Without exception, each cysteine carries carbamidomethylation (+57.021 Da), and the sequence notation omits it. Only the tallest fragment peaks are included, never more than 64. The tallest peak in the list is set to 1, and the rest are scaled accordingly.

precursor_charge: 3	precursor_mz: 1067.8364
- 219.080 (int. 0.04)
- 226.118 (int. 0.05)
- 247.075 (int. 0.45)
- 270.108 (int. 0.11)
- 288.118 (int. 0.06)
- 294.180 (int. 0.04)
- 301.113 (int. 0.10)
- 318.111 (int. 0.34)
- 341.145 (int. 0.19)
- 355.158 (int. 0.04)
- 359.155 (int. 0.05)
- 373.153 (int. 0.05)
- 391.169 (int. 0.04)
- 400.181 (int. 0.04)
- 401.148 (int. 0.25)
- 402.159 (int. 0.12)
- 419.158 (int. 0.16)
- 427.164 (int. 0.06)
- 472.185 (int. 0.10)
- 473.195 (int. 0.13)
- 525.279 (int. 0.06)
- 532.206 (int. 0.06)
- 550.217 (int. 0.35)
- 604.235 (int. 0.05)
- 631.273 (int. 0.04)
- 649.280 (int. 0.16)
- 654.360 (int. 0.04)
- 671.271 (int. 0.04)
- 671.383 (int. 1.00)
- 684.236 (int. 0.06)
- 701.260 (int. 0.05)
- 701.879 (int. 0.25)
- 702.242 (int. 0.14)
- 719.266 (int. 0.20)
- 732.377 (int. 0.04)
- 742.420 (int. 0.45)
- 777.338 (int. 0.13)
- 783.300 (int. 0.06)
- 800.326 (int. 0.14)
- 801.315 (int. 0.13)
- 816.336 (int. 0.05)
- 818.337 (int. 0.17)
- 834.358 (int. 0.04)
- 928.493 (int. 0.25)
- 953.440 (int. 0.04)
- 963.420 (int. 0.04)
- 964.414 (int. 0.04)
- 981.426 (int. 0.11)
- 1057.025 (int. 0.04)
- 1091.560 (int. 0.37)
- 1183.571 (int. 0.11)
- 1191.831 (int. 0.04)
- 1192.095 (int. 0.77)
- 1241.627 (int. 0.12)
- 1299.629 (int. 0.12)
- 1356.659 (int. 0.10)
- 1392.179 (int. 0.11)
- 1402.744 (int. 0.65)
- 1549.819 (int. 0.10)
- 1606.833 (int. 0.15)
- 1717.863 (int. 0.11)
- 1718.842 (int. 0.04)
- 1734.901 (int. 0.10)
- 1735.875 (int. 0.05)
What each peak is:
671.383  y(6)
742.420  y(7)
928.493  y(8)
1091.560  y(9)
1402.744  y(12)
701.879  y(12)^2
1549.819  y(13)
1606.833  y(14)
1734.901  y(15)
1192.095  y(21)^2
1241.627  y(22)^2
247.075  b(2)
318.111  b(3)
419.158  b(4)
604.235  b(6)
719.266  b(7)
818.337  b(8)
654.360  y(6)-17
1717.863  y(15)-17
1183.571  y(21)-17^2
401.148  b(4)-18
472.185  b(5)-18
701.260  b(7)-18
702.242  b(7)-17
800.326  b(8)-18
801.315  b(8)-17
219.080  a(2)
270.108  internal DAT-18
288.118  internal DAT
301.113  internal AND
359.155  internal DATA
400.181  internal ANDV
402.159  internal TAND
525.279  internal PANNK
550.217  internal PSSYD
649.280  internal PSSYDV
732.377  internal PTIYWA
Rank 1: MDATANDVPSSYDVQGFPTIYWAPANNKK isolated at M+1
Probability: 85%
Theoretical neutral mass: 3199.4921 Da
Explained intensity: 81%
Bonds covered: 14 of 28
Source protein: Protein disulfide-isomerase (TRIADDRAFT_63251, B3RSE4)
Protein positions: 400-428
Measured neutral mass: 3200.487 Da (M+1 peak)
Order taken from the database: M1-D2, A5-N6, P9-V14, P18-I20, P24-K29

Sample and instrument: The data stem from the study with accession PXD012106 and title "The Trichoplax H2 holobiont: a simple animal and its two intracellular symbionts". The sample comes from Trichoplax sp. H2. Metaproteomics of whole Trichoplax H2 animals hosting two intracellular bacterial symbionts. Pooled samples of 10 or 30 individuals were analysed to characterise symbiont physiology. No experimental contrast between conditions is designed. The proteins underwent trypsin digestion. Fragment spectra were generated by HCD and measured on Q Exactive.